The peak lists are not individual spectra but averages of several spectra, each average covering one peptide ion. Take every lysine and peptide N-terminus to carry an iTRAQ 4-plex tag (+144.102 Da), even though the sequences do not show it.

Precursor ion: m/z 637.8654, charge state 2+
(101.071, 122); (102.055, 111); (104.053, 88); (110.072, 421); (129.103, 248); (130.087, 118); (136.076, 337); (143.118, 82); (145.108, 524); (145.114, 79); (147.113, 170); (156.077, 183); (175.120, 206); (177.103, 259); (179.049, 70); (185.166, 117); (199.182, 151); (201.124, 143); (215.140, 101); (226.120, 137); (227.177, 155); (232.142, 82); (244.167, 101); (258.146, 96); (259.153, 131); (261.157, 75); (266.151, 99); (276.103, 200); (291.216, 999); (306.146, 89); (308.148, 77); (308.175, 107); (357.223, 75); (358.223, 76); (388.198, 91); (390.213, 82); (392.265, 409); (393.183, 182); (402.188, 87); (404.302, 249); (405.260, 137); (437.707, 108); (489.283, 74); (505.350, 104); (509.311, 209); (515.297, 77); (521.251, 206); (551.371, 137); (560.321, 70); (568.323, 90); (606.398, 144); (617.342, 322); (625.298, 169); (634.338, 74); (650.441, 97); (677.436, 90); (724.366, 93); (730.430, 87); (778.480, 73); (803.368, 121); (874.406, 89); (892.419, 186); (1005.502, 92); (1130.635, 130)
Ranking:
1) YTTDVFIK | firm, 99%
Modified residues: only the fixed ones
Formula: C55[13C]6H95N11[15N]2O16
Monoisotopic mass: 1273.7162 Da
Order taken from the database: T2-D4
Peak identities:
136.08 imm. Y
145.11 cleaved tag
291.22 y_1
308.18 b_1
404.30 y_2
551.37 y_3
625.30 b_4
650.44 y_4
724.37 b_5

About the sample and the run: The sample was obtained from Plasmodium falciparum. Precursors were fragmented using HCD.